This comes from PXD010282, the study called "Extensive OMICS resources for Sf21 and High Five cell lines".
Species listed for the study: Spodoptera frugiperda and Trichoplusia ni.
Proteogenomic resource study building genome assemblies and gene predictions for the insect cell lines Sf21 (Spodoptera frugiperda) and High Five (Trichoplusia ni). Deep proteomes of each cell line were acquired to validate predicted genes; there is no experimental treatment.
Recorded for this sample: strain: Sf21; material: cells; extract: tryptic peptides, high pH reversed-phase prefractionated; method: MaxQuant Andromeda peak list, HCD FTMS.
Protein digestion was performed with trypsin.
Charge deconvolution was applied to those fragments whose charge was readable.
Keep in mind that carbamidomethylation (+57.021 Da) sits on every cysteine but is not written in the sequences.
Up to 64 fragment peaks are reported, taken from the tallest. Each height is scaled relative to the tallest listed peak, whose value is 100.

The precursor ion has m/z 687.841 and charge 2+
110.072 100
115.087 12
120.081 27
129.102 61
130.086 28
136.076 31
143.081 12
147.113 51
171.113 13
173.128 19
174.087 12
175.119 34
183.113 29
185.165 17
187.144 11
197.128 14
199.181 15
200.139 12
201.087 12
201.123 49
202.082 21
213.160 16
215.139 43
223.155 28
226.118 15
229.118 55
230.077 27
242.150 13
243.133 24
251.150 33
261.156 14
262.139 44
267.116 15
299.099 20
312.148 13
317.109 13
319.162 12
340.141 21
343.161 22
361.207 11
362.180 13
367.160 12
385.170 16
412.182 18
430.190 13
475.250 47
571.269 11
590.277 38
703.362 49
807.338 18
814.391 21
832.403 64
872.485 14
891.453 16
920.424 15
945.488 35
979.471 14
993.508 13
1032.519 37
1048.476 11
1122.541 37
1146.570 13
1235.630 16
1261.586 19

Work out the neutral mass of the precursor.
1373.667 Da = 2 × (m/z − 1.00728).

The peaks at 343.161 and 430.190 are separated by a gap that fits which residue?
That is a gap of 87.029, so it matches serine (S) (residue mass 87.032).

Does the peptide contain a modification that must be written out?
Yes. Reportable: deamidation on N8.

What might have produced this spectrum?
IDNSLELN(+0.98)NVDK
Estimated probability: 95%

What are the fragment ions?
y_1-18 (129.102); y_1-17 (130.086); y_1 (147.113); a_2 (201.123); b_2 (229.118); y_2 (262.139); int(DNS-18) (299.099); int(DNS) (317.109); b_3 (343.161); y_3 (361.207); b_4-18 (412.182); b_4 (430.190); y_4 (475.250); y_5 (590.277); y_6 (703.362); y_7-18 (814.391); y_7 (832.403); y_8 (945.488); y_9 (1032.519); y_10 (1146.570); y_11 (1261.586)

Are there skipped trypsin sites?
None present.

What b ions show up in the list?
b2, b3 and b4.